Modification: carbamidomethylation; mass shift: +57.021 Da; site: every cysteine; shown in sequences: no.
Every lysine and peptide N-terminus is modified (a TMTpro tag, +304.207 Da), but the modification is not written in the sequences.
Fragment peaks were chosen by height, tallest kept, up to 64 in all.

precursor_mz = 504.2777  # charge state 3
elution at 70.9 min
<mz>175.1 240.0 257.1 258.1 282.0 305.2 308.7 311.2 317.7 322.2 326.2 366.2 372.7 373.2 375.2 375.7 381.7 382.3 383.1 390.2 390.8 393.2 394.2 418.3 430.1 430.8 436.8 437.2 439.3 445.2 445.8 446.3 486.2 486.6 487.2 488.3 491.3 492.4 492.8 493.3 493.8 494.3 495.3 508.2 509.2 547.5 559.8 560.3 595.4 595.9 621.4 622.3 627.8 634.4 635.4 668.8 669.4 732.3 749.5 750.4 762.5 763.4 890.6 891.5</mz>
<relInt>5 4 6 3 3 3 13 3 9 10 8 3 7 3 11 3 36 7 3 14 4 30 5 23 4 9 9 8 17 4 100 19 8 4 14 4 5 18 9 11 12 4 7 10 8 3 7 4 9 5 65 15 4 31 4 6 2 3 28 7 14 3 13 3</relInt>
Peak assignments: {"175.1": "y1 +R", "322.2": "y2 +F", "393.2": "y3 +A", "508.2": "y4 +D", "621.4": "y5 +L", "311.2": "y5++", "749.5": "y6 +Q", "439.3": "y7++ +Q", "547.5": "y9++ +SE", "418.3": "b1 +L", "634.4": "b3 +SE", "317.7": "b3++", "762.5": "b4 +Q", "381.7": "b4++", "890.6": "b5 +Q", "445.8": "b5++", "559.8": "b7++ +LD", "595.4": "b8++ +A", "668.8": "b9++ +F", "305.2": "y2-NH3", "491.3": "y4-NH3", "487.2": "b2-H2O", "436.8": "b5-H2O++", "390.2": "a1", "375.2": "y6++ or y3-H2O", "394.2": "y3 13C", "488.3": "b2-H2O 13C", "622.3": "y5 13C", "635.4": "b3 13C", "750.4": "y6 13C", "763.4": "b4 13C", "891.5": "b5 13C"}
Candidates: {"LSEQQLDAFR": "99%"}
Precursor error: +0.0 ppm
Bonds covered: 8 of 9
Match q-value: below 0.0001
Measured neutral mass: 1509.811 Da
Residues the ladder does not order: S2-E3

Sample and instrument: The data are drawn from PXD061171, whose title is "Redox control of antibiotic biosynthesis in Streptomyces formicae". Material from Streptomyces formicae was analysed. Conditions of this sample: material: whole-cell biomass; medium: SFM agar; time: 5 days growth. Digestion was done with trypsin. Spectra were acquired by CID fragmentation; the instrument was Orbitrap Eclipse. Fragments were measured at unit resolution, so match them within 0.5 m/z.